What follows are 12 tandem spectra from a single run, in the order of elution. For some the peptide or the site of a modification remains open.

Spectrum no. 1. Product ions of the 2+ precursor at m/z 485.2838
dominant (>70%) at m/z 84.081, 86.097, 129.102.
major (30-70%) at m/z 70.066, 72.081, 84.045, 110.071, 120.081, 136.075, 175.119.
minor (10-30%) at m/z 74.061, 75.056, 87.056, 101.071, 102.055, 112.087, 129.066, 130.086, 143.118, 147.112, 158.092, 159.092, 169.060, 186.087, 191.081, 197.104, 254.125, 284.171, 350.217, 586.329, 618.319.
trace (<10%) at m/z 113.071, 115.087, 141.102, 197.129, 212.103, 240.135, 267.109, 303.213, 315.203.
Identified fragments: 70.066 is immonium P | 72.081 is immonium V | 74.061 is immonium T | 86.097 is immonium L/I | 87.056 is a1 | 112.087 is immonium R-NH3 | 158.092 is y1-NH3 | 175.119 is y1 | 254.125 is b2-NH3 | 350.217 is y6²⁺ | 586.329 is y5
Ranked matches:
  (cam)-GRIPVNTR | speculative, 30%

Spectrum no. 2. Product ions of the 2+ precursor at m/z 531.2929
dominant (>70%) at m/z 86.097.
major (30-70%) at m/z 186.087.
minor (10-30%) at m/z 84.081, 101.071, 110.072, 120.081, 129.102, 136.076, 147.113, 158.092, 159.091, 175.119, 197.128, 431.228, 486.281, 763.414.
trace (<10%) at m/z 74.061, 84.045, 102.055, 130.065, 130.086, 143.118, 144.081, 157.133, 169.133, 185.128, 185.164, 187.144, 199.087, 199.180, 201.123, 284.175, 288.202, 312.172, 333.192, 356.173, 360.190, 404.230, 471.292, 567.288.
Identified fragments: 84.081 is immonium K-NH3 | 86.097 is immonium L/I | 101.071 is a1 | 129.102 is y1-H2O | 130.086 is y1-NH3 | 136.076 is immonium Y | 147.113 is y1 | 158.092 is a2 | 159.091 is immonium W | 169.133 is int(PV-CO) | 186.087 is b2 | 197.128 is int(PV) | 333.192 is y2 | 360.190 is int(PVY) | 404.230 is y3 | 431.228 is int(PVYA) | 567.288 is y4 | 763.414 is y6
Ranked matches:
  (cam)-AGIPVYAWK | fair, 70%

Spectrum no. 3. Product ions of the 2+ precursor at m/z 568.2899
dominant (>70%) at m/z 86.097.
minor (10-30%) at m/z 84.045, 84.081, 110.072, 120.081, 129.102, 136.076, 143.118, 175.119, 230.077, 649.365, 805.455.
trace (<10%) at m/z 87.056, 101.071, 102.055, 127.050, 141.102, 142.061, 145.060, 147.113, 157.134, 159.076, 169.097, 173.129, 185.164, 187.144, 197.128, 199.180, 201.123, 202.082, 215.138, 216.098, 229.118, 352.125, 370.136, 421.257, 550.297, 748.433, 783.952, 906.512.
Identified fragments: 84.045 is immonium E-H2O | 102.055 is immonium E | 120.081 is immonium F | 145.060 is a1 | 175.119 is y1 | 202.082 is a2 | 216.098 is int(GTG) | 230.077 is b2 | 370.136 is b4-H2O | 421.257 is y3 | 550.297 is y4 | 649.365 is y5 | 748.433 is y6 | 805.455 is y7 | 906.512 is y8
Ranked matches:
  (cam)-DGTGVVEFVR | fair, 70%

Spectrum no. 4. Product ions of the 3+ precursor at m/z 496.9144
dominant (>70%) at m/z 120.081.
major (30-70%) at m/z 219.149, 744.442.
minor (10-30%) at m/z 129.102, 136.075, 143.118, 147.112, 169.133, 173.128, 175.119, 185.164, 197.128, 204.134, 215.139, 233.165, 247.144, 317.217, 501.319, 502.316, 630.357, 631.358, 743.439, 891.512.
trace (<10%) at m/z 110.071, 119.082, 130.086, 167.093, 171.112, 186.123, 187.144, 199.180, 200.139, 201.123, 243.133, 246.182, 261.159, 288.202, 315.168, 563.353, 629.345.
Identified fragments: 129.102 is y1-H2O | 130.086 is y1-NH3 | 147.112 is y1 | 167.093 is y3²⁺ | 186.123 is y2-H2O | 204.134 is y2 | 315.168 is y3-H2O | 629.345 is y11²⁺
Ranked matches:
  DDIENIAREVEGK at M+1 | good, 85%
Elemental formula: C61H102N18O25; Residues the ladder does not order: I3-V10

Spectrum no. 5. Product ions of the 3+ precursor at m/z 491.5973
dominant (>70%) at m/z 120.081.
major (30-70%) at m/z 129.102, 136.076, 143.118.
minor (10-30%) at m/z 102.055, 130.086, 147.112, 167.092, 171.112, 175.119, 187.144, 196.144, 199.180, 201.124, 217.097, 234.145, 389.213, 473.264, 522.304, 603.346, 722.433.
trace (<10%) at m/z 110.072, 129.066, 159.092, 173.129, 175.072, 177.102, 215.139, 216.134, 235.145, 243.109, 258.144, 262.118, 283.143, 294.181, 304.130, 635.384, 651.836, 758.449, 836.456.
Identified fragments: 102.055 is immonium E | 110.072 is immonium H | 120.081 is immonium F | 129.102 is y1-H2O | 130.086 is y1-NH3 | 143.118 is a2 | 147.112 is y1 | 171.112 is b2 | 173.129 is int(SL-CO) | 201.124 is int(SL) | 216.134 is y2-H2O | 234.145 is y2 | 235.145 is y2 M+1 | 473.264 is y8²⁺ | 651.836 is y11²⁺
Ranked matches:
  AVEDIH(cam)GLFSLSK | speculative, 35%

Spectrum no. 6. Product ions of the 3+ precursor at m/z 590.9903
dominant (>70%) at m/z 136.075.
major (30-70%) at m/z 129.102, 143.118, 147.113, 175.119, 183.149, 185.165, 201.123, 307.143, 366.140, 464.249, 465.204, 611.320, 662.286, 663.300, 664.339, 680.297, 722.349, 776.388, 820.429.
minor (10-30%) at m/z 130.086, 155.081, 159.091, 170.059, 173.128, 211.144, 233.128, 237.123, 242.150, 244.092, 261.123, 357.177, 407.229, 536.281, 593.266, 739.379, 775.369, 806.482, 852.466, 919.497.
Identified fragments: 129.102 is y1-H2O | 130.086 is y1-NH3 | 136.075 is immonium Y | 143.118 is a1 | 147.113 is y1 | 407.229 is y3 | 464.249 is y4 | 536.281 is b4 | 611.320 is y5 | 664.339 is b5 | 722.349 is y6-NH3 | 739.379 is y6 | 820.429 is b7 | 852.466 is y7 | 919.497 is b8
Ranked matches:
  (cam)-LLHDQVGVIQFGPYK | tentative, 60%
  LLH(cam)DQVGVIQFGPYK | speculative, 10%
These differ only in where the modification sits.

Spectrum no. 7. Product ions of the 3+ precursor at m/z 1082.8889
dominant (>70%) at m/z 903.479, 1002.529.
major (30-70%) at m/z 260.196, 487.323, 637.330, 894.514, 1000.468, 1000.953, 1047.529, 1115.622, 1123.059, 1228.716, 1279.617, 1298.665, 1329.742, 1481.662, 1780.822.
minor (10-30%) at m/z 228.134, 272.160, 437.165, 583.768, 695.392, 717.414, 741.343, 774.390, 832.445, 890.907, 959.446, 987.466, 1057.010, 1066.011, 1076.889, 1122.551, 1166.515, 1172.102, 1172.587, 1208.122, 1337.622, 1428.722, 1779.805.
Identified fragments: 228.134 is int(NL) | 260.196 is y2 | 272.160 is b3 | 487.323 is y4 | 583.768 is b10²⁺ | 637.330 is b6 | 717.414 is y6 | 741.343 is b13²⁺ | 774.390 is b7 | 832.445 is y7 | 903.479 is y8 | 1000.468 is b18-H2O²⁺ | 1000.953 is b18-NH3²⁺ | 1002.529 is y9 | 1057.010 is b19-H2O²⁺ | 1066.011 is b19²⁺ | 1076.889 is p-NH3³⁺ | 1115.622 is y10 | 1122.551 is b20²⁺ | 1123.059 is b20²⁺ M+1 | 1166.515 is b10 | 1172.102 is b21²⁺ | 1228.716 is y11 | 1279.617 is b11 | 1329.742 is y12 | 1481.662 is b13 | 1779.805 is b16 | 1780.822 is b16 M+1
Ranked matches:
  TAVIDHHNYDISDLGQHTLIVADTENLLK at M+1 | good, 85%
Elemental formula: C142H225N39O48; Residues the ladder does not order: T1-V3, I4-H6, N8-D10, S12-D13, L14-Q16, T24-E25, N26-L27, L28-K29

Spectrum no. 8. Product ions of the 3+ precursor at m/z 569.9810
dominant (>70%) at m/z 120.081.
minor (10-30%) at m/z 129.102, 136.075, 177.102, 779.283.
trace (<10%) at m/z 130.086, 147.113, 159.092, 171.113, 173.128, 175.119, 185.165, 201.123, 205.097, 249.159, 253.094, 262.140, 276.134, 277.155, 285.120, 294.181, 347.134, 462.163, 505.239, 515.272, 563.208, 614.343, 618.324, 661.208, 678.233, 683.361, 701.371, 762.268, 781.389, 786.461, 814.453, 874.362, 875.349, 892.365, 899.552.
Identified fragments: 120.081 is immonium F | 129.102 is y1-H2O | 130.086 is y1-NH3 | 136.075 is immonium Y | 147.113 is y1 | 159.092 is immonium W | 171.113 is int(IG) | 173.128 is int(SL-CO) | 177.102 is int(FG-CO) | 201.123 is int(SL) | 205.097 is int(FG) | 249.159 is int(LY-CO) | 262.140 is y2 | 277.155 is int(LY) | 505.239 is y4 | 515.272 is b4 | 614.343 is b5 | 618.324 is y5 | 683.361 is b6-H2O | 701.371 is b6 | 781.389 is y6 | 786.461 is a7 | 814.453 is b7
Ranked matches:
  (cam)-RPFGVSLLYIGWDK | fair, 70%

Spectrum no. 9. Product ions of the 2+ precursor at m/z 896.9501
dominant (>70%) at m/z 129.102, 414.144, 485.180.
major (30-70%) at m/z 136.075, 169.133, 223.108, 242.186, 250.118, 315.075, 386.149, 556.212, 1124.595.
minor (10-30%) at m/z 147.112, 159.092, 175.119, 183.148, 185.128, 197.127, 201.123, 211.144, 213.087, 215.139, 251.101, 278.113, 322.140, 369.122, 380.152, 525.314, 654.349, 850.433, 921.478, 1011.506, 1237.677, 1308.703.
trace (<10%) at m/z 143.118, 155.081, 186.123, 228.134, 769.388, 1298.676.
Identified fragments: 129.102 is y1-H2O | 147.112 is y1 | 315.075 is b3 | 386.149 is a4 | 414.144 is b4 | 485.180 is b5 | 525.314 is y4 | 556.212 is b6 | 654.349 is y5 | 769.388 is y6 | 1011.506 is y8 | 1124.595 is y9 | 1237.677 is y10 | 1308.703 is y11
Ranked matches:
  C(pyrocam)GNVAAILELDEHLQK | fair, 70%

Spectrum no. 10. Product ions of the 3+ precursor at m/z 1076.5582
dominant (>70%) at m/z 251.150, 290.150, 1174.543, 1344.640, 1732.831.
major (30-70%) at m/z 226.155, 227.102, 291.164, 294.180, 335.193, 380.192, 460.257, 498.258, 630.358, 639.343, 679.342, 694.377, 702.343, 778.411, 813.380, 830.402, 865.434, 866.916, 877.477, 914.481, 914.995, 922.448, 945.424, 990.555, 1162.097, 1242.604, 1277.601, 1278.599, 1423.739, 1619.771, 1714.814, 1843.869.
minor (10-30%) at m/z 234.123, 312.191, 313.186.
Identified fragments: 227.102 is int(PE) | 290.150 is b3 | 335.193 is y3 | 460.257 is b5 | 498.258 is y4 | 630.358 is b7 | 639.343 is int(PNKDAI) | 702.343 is y6 | 813.380 is y7-NH3 | 830.402 is y7 | 866.916 is y15²⁺ | 945.424 is y8 | 1174.543 is y10 | 1242.604 is y22²⁺ | 1344.640 is y12 | 1423.739 is b14 | 1619.771 is y14 | 1714.814 is y15-H2O | 1732.831 is y15
Ranked matches:
  AAFIGIGLPEPNKDAIFQGLTQDQGFYTSK at M+1 | good, 90%
Elemental formula: C148H224N36O45; Residues the ladder does not order: A1-F3, I4-G5, I6-G7, P9-D14, F17-Q18, G19-L20, T21-Q22, G25-F26, T28-K30

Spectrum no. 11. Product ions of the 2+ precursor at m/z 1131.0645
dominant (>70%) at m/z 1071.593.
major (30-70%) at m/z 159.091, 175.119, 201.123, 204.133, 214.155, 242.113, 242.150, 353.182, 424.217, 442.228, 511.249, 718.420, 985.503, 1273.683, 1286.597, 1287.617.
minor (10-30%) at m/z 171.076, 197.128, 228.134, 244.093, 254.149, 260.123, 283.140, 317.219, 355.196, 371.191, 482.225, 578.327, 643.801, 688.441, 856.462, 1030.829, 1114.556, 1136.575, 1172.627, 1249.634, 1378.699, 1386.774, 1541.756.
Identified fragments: nothing assigned
Ranked matches: no confident match

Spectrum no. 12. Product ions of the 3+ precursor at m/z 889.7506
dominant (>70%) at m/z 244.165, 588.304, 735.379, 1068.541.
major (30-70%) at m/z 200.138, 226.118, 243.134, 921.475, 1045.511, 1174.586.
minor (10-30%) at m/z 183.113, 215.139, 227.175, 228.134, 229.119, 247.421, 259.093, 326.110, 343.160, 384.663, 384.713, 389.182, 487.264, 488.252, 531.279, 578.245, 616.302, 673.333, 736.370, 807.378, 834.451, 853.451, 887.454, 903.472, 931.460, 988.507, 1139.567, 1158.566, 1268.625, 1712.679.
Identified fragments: 244.165 is y2 | 343.160 is int(VEN) | 389.182 is int(WTT) | 487.264 is y4 | 488.252 is int(VWTT) | 578.245 is b5 | 673.333 is y6 | 887.454 is y8 | 988.507 is y9 | 1174.586 is y10
Ranked matches:
  YGDELAWSEVENVWTTLADGWPK at M+1 | fair, 80%
  YGDELAWSEVEN(deam)VWTTLADGWPK | speculative, 10%
Either deamidation, or the instrument picked a heavier isotope.

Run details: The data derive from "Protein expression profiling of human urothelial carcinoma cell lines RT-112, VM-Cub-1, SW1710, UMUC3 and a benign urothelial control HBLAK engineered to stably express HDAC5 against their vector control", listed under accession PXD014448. The sample under study is from Homo sapiens. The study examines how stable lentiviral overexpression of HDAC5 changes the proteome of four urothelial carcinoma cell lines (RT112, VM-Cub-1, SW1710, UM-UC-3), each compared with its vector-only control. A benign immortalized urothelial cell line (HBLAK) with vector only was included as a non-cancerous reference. Recorded for this sample: strain: UM-UC-3; material: cultured cells; genotype: empty vector control; health: urothelial carcinoma; medium: DMEM GlutaMAX with 10% fetal calf serum. Proteins were subjected to digestion with trypsin. Precursors were fragmented using HCD; instrument: Q Exactive.